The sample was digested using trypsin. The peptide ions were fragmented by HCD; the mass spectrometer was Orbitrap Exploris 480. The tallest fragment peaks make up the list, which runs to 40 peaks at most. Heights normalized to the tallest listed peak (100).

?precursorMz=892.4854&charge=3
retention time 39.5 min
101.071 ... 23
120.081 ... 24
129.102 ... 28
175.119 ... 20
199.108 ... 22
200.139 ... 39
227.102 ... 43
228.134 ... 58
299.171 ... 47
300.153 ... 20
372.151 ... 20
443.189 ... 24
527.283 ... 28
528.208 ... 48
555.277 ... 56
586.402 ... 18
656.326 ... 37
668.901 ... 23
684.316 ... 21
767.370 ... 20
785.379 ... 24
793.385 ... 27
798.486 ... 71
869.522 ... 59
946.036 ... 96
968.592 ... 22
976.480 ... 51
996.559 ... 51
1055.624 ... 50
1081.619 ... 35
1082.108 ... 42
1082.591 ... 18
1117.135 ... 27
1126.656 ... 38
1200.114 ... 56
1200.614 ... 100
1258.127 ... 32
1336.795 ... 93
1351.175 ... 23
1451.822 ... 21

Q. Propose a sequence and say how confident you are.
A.
  AGQDAAGLTPAASLDPLASVAPDLVAKR (99%)

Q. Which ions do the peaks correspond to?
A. y19^2 at 946.04, y13 at 1336.80, y7 at 798.49, y8 at 869.52, internal PAASLD at 555.28, y20^2 at 996.56, y10 at 1055.62, internal AK at 200.14, y11 at 1126.66, y22^2 at 1081.62, y23^2 at 1117.14, b9 at 785.38, b5 at 443.19, y13^2 at 668.90, a2 at 101.07, internal TP at 199.11, y9 at 968.59, y14 at 1451.82, y1 at 175.12, b4 at 372.15, b9-18 at 767.37, y5 at 586.40

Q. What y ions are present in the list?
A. y1, y5, y7, y8, y9, y10, y11, y13, y14, y19, y20, y22 and y23.

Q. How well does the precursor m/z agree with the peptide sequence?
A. theoretical_mz=892.4836; error=+2.0 ppm.

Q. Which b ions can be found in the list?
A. b4, b5 and b9.

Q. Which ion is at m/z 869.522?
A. mz=869.522; ion=y8; description=the last 8 residues (APDLVAKR), charge 1+